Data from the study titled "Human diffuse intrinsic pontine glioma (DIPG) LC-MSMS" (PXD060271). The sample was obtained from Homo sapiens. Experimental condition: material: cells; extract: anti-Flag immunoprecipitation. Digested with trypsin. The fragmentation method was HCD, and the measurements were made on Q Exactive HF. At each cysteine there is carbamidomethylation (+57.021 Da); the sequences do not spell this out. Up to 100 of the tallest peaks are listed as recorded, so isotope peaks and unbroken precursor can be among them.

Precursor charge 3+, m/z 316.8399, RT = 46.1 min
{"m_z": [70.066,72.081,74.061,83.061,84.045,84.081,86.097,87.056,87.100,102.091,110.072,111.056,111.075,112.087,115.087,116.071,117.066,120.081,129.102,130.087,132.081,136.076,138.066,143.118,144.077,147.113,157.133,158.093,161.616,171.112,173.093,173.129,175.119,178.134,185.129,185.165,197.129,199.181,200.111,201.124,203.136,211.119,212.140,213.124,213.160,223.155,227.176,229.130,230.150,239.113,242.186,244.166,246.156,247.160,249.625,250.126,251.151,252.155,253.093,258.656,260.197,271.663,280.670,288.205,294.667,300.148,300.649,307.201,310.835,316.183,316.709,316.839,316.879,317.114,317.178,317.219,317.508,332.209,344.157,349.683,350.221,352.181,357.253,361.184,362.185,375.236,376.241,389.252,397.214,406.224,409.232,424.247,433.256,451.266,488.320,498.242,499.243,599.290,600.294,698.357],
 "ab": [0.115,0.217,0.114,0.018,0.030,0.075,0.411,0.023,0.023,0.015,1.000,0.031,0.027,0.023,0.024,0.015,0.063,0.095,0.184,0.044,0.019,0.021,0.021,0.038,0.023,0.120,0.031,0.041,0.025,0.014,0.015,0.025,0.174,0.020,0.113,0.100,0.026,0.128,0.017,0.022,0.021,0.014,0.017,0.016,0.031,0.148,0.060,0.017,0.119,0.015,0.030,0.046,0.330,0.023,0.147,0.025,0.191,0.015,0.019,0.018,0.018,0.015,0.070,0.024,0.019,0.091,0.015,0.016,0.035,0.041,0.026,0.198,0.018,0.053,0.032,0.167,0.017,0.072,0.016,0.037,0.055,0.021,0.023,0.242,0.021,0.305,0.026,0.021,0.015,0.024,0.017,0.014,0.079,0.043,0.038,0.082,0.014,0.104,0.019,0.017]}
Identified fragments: y1 175.12 | y2 246.16 | y3 361.18 | y4 498.24 | y4 2+ 249.63 | y5 599.29 | y5 2+ 300.15 | y6 698.36 | y6 2+ 349.68 | y7 2+ 406.22 | b2 251.15 | b3 350.22 | b4 451.27 | b5 2+ 294.67 | b6 2+ 352.18 | y1-NH3 158.09 | y2-NH3 229.13 | y3-NH3 344.16 | b3-H2O 332.21 | b4-H2O 433.26 | a2 223.16 | prec-H2O 3+ 310.84 | prec 3+ 316.84 | VT-CO internal 173.13 | LV-CO internal 185.17 | VT internal 201.12 | TH-CO internal 211.12 | LV internal 213.16 | TH internal 239.11 | HD internal 253.09 | imm V 72.08 | imm T 74.06 | imm L/I 86.10 | imm H 110.07 | imm R-NH3 112.09 | imm L/I iso1 87.10 | imm H iso1 111.08 | y2 iso1 247.16 | y4 2+ iso1 250.13 | b2 iso1 252.16 | y5 2+ iso1 300.65 | y3 iso1 362.19 | y4 iso1 499.24 | y5 iso1 600.29
Suggested sequence: HLVTHDAR (almost certain)
Calculated mass: 947.4937 Da | Error: +4.4 ppm | Intensity explained: 62% | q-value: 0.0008 | Termini: one end was not made by the enzyme | Order not fixed by the main ion series: none